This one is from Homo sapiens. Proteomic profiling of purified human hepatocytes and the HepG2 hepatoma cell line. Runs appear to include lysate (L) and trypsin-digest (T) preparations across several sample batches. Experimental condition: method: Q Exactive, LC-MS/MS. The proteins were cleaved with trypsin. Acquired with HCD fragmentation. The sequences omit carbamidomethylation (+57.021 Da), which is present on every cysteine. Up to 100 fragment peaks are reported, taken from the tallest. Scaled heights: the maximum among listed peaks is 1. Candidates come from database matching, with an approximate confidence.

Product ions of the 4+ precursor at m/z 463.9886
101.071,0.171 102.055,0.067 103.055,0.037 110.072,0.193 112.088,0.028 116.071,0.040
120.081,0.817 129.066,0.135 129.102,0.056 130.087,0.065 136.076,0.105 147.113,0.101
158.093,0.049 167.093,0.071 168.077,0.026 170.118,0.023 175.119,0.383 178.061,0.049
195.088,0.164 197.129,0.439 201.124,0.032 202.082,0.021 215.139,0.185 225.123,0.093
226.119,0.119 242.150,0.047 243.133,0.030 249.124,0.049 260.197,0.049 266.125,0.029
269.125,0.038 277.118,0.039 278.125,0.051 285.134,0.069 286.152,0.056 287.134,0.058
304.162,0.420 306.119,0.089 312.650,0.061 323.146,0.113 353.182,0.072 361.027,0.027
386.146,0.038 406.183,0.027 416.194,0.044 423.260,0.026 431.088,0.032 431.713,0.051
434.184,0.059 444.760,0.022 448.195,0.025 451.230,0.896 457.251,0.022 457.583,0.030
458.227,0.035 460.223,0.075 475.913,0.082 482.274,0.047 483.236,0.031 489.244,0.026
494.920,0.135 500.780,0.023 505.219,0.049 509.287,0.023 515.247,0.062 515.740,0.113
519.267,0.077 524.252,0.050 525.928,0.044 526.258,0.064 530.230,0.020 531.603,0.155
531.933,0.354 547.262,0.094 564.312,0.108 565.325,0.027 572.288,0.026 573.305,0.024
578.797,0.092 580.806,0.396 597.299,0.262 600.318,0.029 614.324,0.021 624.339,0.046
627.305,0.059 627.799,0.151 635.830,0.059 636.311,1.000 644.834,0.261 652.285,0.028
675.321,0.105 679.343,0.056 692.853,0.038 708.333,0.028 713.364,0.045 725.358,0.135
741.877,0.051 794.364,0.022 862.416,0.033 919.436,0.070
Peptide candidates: {"EIQGHQPRIDDIFER": "99%"}
Chemical formula: C80H125N25O26 | Theoretical neutral mass: 1851.9228 Da | Error: +1.4 ppm | Protein match: Spectrin beta chain, non-erythrocytic 1 (SPTBN1, Q01082) | Protein positions: 1533-1547 | Protein's organism: Homo sapiens | Neutral mass: 1851.925 Da | Order not fixed by the main ion series: E1-I2, P7-I9
Labelled peaks:
| m/z | ion |
|---|---|
| 101.071 | imm. Q |
| 102.055 | a1 |
| 110.072 | imm. H |
| 112.088 | imm. R-NH3 |
| 120.081 | imm. F |
| 158.093 | y1-NH3 |
| 167.093 | internal-GH-CO |
| 175.119 | y1 |
| 195.088 | internal-GH |
| 215.139 | a2 |
| 225.123 | b2-H2O |
| 226.119 | y3 2+ |
| 242.150 | internal-IQ |
| 243.133 | b2 |
| 249.124 | internal-FE-CO |
| 266.125 | internal-HQ |
| 277.118 | internal-FE |
| 286.152 | y2-H2O |
| 287.134 | y2-NH3 |
| 304.162 | y2 |
| 323.146 | internal-QGH |
| 353.182 | b3-H2O |
| 451.230 | y3 |
| 475.913 | y11 3+ |
| 482.274 | internal-PRID |
| 494.920 | y12 3+ |
| 547.262 | b5-H2O |
| 564.312 | y4 |
| 572.288 | y9-NH3 2+ |
| 578.797 | b10-H2O 2+ |
| 580.806 | y9 2+ |
| 597.299 | internal-PRIDD |
| 635.830 | y10-H2O 2+ |
| 636.311 | b11-H2O 2+ |
| 644.834 | y10 2+ |
| 675.321 | b6-H2O |
| 679.343 | y5 |
| 692.853 | b12-H2O 2+ |
| 713.364 | y11 2+ |
| 741.877 | y12 2+ |
| 794.364 | y6 |